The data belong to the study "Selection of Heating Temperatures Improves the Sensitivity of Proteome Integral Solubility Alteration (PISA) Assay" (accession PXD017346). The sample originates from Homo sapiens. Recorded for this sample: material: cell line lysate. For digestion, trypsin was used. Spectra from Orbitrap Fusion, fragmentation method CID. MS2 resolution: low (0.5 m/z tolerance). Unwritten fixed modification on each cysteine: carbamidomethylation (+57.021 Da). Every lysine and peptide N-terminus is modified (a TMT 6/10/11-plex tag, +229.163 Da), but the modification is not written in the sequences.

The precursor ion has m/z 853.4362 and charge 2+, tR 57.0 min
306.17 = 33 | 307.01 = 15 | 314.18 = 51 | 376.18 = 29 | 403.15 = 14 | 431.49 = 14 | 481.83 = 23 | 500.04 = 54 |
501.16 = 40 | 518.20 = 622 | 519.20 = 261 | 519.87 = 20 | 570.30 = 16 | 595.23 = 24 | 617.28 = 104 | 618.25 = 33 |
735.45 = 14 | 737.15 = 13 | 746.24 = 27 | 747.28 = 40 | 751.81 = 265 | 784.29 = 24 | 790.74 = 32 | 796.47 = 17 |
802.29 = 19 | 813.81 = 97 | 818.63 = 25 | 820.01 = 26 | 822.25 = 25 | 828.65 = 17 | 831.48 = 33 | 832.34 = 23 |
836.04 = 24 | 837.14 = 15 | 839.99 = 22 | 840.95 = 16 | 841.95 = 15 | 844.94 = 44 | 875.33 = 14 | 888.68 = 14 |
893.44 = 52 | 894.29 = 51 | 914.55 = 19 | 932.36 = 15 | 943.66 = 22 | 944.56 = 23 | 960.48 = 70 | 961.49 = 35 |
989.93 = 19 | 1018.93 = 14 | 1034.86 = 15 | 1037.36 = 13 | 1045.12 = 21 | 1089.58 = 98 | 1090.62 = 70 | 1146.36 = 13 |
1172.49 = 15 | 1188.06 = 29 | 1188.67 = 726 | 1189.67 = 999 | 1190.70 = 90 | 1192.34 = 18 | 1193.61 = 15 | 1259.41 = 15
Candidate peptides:
- NSPATLFEVPDTW	99%
Formula: C76[13C]4H117N16[15N]O24; Share of listed intensity explained: 46%; Source protein: Poly(A)-specific ribonuclease PARN (PARN, O95453); Protein positions: 627-639; Organism: Homo sapiens; Observed mass: 1704.858 Da
Fragment matches:
306.17 = 33 y2 | 307.01 = 15 ? | 314.18 = 51 ? | 376.18 = 29 ? | 403.15 = 14 ? | 431.49 = 14 ? | 481.83 = 23 ? | 500.04 = 54 ? |
501.16 = 40 ? | 518.20 = 622 y4 | 519.20 = 261 y4 13C | 519.87 = 20 ? | 570.30 = 16 ? | 595.23 = 24 ? | 617.28 = 104 y5 | 618.25 = 33 y5 13C |
735.45 = 14 ? | 737.15 = 13 ? | 746.24 = 27 y6 | 747.28 = 40 ? | 751.81 = 265 ? | 784.29 = 24 ? | 790.74 = 32 ? | 796.47 = 17 ? |
802.29 = 19 ? | 813.81 = 97 ? | 818.63 = 25 ? | 820.01 = 26 ? | 822.25 = 25 ? | 828.65 = 17 ? | 831.48 = 33 ? | 832.34 = 23 ? |
836.04 = 24 ? | 837.14 = 15 ? | 839.99 = 22 ? | 840.95 = 16 ? | 841.95 = 15 ? | 844.94 = 44 ? | 875.33 = 14 ? | 888.68 = 14 ? |
893.44 = 52 y7 | 894.29 = 51 ? | 914.55 = 19 ? | 932.36 = 15 ? | 943.66 = 22 b7-NH3 | 944.56 = 23 ? | 960.48 = 70 b7 | 961.49 = 35 b7 13C |
989.93 = 19 ? | 1018.93 = 14 ? | 1034.86 = 15 ? | 1037.36 = 13 ? | 1045.12 = 21 ? | 1089.58 = 98 b8 | 1090.62 = 70 b8 13C | 1146.36 = 13 ? |
1172.49 = 15 ? | 1188.06 = 29 ? | 1188.67 = 726 b9 | 1189.67 = 999 ? | 1190.70 = 90 ? | 1192.34 = 18 ? | 1193.61 = 15 ? | 1259.41 = 15 ?